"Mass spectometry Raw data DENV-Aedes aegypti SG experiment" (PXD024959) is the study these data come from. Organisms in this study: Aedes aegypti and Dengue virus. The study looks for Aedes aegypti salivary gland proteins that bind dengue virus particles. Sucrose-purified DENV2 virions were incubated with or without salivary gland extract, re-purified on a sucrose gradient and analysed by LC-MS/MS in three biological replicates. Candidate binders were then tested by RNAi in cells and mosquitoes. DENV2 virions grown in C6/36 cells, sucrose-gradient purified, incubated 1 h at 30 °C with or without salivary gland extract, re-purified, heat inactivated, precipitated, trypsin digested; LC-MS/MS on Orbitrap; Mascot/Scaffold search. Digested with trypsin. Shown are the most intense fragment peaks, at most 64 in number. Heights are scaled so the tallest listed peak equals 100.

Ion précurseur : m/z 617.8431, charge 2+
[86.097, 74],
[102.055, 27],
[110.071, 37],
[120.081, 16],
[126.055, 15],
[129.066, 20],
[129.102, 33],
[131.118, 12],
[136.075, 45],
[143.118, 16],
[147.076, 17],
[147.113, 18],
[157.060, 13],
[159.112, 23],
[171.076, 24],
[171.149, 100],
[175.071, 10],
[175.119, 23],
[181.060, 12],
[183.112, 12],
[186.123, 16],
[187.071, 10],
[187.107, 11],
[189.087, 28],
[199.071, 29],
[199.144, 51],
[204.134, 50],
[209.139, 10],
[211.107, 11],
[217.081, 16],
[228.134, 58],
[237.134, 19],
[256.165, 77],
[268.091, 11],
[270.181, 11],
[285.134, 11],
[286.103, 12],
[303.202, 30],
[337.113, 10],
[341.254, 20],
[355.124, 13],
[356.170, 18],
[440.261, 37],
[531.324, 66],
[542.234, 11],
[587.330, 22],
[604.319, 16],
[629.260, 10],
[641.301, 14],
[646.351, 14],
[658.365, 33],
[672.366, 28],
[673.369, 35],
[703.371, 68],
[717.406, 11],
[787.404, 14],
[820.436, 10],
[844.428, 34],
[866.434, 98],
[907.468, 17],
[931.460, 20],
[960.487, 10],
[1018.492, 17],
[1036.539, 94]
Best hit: VVGLYGN[Deamidated]GVVTR (high, 99%)
Mods: deamidation on N7 | Monoisotopic mass: 1233.6717 Da | Intensity explained: 41% | Cleavages seen: 7 of 11 | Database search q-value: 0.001 | Order not shown by the fragments: G8-T11
Peak labels: immonium L/I 86.10, immonium Y 136.08, a2 171.15, y1 175.12, b2 199.14, b3 256.17, int(VGL) 270.18, y5 531.32, y6 646.35, y7 703.37, y8 866.43, y10 1036.54